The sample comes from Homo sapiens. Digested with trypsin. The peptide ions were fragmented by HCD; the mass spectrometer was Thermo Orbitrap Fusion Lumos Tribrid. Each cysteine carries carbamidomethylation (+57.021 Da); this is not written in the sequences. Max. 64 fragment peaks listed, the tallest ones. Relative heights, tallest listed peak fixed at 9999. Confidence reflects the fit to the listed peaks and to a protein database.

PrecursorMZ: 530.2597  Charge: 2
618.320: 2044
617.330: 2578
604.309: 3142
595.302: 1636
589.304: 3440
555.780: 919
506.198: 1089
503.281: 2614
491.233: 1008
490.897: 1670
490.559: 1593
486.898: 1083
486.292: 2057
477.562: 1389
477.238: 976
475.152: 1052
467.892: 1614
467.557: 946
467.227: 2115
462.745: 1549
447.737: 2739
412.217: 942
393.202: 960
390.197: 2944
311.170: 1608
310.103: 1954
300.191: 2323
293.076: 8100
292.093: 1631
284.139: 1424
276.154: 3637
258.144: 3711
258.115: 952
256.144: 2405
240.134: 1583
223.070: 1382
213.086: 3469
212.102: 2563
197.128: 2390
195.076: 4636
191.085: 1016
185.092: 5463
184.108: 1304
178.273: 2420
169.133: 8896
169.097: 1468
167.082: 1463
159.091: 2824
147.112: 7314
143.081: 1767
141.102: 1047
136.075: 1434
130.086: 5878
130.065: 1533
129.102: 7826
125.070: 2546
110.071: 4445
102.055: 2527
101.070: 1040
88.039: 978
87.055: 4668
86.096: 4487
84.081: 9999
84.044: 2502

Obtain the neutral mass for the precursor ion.
The expression (m/z − 1.00728) × 2 evaluates to 1058.505 Da.

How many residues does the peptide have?
It has 9 residues.

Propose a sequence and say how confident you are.
PVNMDNLEK [99%]

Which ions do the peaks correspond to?
147.11 (y1), 276.15 (y2), 503.28 (y4), 197.13 (b2), 311.17 (b3), 129.10 (y1-H2O), 130.09 (y1-NH3), 258.14 (y2-H2O), 169.13 (a2), 84.04 (Imm-E-H2O), 84.08 (Imm-K-NH3), 86.10 (Imm-L/I), 87.06 (Imm-N), 88.04 (Imm-D), 102.06 (Imm-E)